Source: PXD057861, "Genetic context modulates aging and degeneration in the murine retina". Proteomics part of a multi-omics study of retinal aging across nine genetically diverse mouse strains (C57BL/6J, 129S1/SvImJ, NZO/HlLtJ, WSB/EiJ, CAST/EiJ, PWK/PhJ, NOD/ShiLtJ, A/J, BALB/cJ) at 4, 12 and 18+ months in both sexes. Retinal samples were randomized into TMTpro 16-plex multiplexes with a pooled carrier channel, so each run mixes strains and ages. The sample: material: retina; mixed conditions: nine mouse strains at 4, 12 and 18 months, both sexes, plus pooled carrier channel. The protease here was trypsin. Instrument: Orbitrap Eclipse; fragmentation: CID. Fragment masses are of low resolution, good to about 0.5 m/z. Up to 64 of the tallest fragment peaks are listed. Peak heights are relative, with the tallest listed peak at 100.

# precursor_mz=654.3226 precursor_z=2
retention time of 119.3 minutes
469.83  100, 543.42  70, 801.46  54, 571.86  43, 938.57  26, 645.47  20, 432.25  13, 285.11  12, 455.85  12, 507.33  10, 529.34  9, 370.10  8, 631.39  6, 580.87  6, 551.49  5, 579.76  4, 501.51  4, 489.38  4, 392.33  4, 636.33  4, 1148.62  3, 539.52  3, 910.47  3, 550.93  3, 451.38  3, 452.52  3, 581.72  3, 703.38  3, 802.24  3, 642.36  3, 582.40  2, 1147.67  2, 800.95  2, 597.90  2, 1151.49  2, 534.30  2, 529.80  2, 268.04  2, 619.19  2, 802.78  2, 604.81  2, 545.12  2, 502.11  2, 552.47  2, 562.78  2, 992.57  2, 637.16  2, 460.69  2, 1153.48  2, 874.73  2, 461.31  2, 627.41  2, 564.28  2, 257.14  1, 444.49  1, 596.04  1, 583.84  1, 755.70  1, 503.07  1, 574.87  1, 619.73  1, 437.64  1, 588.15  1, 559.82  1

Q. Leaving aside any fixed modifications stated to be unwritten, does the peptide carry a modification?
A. The answer is yes: a TMTpro tag on the N-terminus.

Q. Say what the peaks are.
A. 370.10 -> y3, 507.33 -> y4, 392.33 -> b1, 539.52 -> b2, 801.46 -> b4, 938.57 -> b5, 469.83 -> b5^2+, 543.42 -> b6^2+, 571.86 -> b7^2+, 489.38 -> y4-H2O, 910.47 -> a5, 645.47 -> p-H2O^2+

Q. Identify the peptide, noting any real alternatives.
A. (+304.21)-SFDFHFGF, 0.99

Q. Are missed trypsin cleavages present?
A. Zero.

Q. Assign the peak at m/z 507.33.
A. The peak at m/z 507.33 is y4: the last 4 residues (HFGF), charge 1+.

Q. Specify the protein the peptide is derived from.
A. Protein unc-119 homolog A (Unc119, Q9Z2R6), residues 174 to 181.

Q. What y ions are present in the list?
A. y3 and y4.